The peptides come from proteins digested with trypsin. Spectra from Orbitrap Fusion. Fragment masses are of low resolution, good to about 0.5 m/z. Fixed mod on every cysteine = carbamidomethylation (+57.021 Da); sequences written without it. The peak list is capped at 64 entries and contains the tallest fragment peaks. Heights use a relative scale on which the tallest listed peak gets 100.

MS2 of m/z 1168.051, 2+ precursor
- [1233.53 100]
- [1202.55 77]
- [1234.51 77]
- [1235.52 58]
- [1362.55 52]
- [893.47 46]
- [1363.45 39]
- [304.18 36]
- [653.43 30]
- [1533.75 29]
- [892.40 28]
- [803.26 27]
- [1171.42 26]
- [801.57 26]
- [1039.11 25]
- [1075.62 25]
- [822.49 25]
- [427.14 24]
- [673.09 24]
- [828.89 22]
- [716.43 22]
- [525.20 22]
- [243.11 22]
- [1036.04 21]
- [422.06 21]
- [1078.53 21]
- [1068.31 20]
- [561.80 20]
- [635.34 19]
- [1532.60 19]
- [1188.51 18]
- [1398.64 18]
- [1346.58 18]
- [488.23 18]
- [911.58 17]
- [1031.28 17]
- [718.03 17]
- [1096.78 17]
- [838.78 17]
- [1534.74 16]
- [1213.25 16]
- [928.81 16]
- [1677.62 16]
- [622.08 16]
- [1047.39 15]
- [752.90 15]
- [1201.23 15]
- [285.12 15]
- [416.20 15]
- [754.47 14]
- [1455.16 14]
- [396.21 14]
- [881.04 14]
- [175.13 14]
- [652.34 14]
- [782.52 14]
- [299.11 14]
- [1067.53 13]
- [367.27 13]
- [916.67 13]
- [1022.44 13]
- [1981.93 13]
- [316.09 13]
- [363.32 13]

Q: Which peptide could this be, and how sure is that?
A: IEISDTGSGIEPEDQEAIFER (confidence 99%)

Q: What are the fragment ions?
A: 1233.53 y10, 1234.51 y10 isotope, 1362.55 y11, 1363.45 y11 isotope, 304.18 y2, 892.40 y7, 803.26 b8, 716.43 b7, 243.11 b2, 635.34 y5, 1532.60 y13, 838.78 y15²⁺, 175.13 y1

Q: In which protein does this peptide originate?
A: histidine kinase (Tery_1470, Q115R4), residues 630 to 650.